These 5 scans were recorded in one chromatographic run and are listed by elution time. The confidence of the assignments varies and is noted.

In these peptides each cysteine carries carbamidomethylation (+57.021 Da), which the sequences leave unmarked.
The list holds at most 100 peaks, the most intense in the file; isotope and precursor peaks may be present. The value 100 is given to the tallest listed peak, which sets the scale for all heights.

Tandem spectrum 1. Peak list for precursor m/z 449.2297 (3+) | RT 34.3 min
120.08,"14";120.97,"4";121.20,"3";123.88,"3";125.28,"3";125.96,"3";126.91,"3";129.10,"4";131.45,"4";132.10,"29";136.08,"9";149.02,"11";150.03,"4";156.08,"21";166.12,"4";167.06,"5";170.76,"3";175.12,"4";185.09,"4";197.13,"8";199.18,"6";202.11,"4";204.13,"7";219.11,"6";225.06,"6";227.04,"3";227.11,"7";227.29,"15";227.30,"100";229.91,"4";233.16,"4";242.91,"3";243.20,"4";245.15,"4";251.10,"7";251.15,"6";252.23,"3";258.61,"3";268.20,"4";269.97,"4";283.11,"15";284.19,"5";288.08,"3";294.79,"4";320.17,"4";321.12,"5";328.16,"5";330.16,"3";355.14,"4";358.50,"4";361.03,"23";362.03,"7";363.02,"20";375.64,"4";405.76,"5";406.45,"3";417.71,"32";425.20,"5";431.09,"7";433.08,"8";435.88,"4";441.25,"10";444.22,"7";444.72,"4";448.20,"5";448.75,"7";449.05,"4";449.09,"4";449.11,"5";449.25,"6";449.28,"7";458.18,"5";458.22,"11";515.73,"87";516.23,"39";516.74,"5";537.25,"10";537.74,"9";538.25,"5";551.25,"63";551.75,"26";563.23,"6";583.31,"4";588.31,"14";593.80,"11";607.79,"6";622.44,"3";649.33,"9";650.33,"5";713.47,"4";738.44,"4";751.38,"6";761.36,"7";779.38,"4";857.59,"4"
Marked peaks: y(1) +I at 132.10; b(2) +YR at 320.17; b(5) +TID at 649.33; b(7)²⁺ +EH at 458.22; b(8)²⁺ +D at 515.73; b(9)²⁺ +A at 551.25; b(10)²⁺ +I at 607.79; b(3)-H2O²⁺ at 202.11; immonium Y at 136.08; b(8)²⁺ iso1 at 516.23; b(8)²⁺ iso2 at 516.74; b(9)²⁺ iso1 at 551.75; b(5) iso1 at 650.33
What it could be:
#1 YRTIDEHDAII (0.99)

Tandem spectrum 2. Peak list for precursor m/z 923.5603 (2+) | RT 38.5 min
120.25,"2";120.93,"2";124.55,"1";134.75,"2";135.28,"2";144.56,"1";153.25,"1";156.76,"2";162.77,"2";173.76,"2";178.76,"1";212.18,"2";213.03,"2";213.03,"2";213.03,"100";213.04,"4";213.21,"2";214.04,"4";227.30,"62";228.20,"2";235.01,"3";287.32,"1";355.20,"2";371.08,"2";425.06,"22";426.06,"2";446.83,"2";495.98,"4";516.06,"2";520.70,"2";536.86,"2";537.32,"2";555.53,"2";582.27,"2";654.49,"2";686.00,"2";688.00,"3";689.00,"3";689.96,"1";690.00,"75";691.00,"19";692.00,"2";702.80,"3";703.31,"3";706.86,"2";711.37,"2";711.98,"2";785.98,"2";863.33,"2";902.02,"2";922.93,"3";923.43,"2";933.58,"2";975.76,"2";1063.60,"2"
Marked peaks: nothing assigned
What it could be: unassigned

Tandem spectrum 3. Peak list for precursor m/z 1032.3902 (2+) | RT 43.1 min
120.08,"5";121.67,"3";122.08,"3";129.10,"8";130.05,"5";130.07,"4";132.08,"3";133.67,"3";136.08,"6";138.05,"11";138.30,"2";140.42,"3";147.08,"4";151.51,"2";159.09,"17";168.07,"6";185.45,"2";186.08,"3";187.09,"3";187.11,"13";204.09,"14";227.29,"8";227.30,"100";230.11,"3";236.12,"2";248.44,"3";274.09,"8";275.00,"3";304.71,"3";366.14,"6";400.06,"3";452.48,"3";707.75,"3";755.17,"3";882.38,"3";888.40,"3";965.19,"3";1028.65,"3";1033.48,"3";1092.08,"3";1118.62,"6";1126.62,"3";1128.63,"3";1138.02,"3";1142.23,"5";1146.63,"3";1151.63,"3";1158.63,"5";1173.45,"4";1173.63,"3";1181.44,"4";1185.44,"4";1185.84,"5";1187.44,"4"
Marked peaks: nothing assigned
What it could be: no confident match

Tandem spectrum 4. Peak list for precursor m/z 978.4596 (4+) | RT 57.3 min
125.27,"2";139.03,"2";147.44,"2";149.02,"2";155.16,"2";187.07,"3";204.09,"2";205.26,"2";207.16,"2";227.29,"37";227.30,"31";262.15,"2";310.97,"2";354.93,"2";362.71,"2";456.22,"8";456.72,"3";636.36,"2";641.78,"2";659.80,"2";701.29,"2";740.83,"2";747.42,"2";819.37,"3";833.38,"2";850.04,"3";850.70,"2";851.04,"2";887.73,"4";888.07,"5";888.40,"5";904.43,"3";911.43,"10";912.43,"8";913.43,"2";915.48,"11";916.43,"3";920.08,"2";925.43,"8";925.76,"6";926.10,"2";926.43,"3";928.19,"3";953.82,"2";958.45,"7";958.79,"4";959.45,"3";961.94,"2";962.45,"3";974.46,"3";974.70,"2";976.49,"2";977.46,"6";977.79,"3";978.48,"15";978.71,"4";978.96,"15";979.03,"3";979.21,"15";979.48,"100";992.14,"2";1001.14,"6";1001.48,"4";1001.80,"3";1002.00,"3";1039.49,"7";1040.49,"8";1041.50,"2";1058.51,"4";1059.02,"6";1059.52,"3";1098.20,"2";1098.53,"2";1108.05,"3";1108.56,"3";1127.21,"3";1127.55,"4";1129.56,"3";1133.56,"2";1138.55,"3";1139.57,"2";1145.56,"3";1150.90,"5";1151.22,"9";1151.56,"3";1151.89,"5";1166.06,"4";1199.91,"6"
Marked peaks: y(2) +SR at 262.15; y(5) +YM[+15.9949]E at 701.29; y(7) +PL at 911.43; y(7)²⁺ at 456.22; y(9) +GA at 1039.49; y(10) +V at 1138.55; y(19)²⁺ at 1058.51; y(20)²⁺ +V at 1108.05; b(2) +GE at 187.07; b(14)²⁺ at 740.83; y(7)²⁺ iso1 at 456.72; y(7) iso1 at 912.43; y(7) iso2 at 913.43; y(9) iso1 at 1040.49; y(9) iso2 at 1041.50; y(19)²⁺ iso1 at 1059.02; y(19)²⁺ iso2 at 1059.52; y(20)²⁺ iso1 at 1108.56; y(10) iso1 at 1139.57
What it could be:
#1 GEQM[+15.9949]ASYFGHSVAVTDVNGDGRHDLLVGAPLYM[+15.9949]ESR (0.90)

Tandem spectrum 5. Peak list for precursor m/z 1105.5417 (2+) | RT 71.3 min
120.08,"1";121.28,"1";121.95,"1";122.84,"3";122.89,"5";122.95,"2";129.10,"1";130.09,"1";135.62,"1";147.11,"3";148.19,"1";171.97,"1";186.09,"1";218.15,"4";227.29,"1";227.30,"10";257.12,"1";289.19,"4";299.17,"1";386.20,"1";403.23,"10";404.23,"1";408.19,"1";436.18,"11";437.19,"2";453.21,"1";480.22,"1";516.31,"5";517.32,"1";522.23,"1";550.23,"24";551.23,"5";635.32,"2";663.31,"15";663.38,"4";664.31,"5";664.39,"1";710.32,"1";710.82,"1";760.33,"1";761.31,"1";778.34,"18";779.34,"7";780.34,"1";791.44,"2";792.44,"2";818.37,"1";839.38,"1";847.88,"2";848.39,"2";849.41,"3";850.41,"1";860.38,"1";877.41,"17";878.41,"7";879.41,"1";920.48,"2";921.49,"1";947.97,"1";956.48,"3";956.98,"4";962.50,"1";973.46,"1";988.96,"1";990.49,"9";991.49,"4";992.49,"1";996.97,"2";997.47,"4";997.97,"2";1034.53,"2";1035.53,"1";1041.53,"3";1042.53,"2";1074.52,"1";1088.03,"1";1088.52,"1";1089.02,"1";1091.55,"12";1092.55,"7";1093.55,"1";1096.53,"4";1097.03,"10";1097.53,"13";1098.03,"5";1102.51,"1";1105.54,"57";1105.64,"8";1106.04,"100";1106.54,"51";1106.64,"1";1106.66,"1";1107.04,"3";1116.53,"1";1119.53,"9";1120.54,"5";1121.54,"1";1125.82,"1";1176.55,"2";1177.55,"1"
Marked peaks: nothing assigned
What it could be: unknown

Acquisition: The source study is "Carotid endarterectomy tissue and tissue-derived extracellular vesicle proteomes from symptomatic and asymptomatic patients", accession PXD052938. Species: Homo sapiens. Tissue was pulverised and extracted in RIPA buffer. EVs were isolated by collagenase digestion, size exclusion chromatography and density gradient ultracentrifugation. Digestion used the PreOmics iST kit (Lys-C/trypsin). Label-free LC-MS/MS was run on an Orbitrap Exploris 480. enzyme=trypsin. Acquisition details: instrument Orbitrap Exploris 480, fragmentation HCD.